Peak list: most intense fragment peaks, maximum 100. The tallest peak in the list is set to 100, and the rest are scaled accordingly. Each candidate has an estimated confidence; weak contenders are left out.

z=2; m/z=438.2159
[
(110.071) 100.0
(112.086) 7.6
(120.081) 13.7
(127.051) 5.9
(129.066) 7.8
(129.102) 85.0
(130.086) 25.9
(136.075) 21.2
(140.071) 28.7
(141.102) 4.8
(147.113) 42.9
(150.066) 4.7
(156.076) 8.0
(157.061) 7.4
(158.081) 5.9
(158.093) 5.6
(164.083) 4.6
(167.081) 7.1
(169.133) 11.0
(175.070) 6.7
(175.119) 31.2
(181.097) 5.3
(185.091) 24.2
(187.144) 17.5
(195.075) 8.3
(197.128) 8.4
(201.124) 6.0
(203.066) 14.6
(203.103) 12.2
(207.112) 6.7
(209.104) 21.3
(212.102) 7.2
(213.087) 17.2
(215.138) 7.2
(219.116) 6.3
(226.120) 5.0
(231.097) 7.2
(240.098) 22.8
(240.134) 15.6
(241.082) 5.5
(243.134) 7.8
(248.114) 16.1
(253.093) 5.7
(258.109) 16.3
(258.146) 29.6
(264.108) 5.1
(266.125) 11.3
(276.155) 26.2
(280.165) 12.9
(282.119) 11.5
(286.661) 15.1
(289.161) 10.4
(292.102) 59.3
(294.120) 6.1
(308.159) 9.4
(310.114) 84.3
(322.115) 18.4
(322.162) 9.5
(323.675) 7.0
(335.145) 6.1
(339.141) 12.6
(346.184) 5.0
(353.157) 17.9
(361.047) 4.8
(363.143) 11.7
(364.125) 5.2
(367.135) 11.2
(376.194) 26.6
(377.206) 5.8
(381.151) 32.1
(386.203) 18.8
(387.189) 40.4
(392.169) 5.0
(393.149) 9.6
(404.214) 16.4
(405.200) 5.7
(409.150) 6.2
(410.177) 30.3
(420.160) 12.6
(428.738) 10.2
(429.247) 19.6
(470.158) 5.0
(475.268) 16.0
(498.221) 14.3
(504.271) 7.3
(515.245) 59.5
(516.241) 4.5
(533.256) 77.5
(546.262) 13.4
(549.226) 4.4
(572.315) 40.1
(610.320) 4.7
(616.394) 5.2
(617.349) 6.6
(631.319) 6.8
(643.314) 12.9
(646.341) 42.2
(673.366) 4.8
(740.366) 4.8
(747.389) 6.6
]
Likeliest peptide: SDTPVSGGR (confidence 90%)
Calculated monoisotopic mass: 874.4145 Da; Intensity explained: 11%; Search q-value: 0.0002; Source protein: Kinesin-like protein KIF14 (Kif14, L0N7N1); Species: Mus musculus; Precursor neutral mass: 874.417 Da
Identified fragments: 112.09: imm. R-NH3, 158.09: y(1)-NH3+, 175.07: a(2)+, 175.12: y(1)+, 203.07: b(2)+, 286.66: y(6)++, 289.16: y(3)+, 376.19: y(4)+, 475.27: y(5)+, 572.32: y(6)+, 673.37: y(7)+

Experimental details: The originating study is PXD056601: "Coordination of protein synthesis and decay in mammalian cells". The biological material was derived from Mus musculus. Peptides were generated by digestion with trypsin. Mass spectrometer Orbitrap Exploris 480, fragmentation HCD.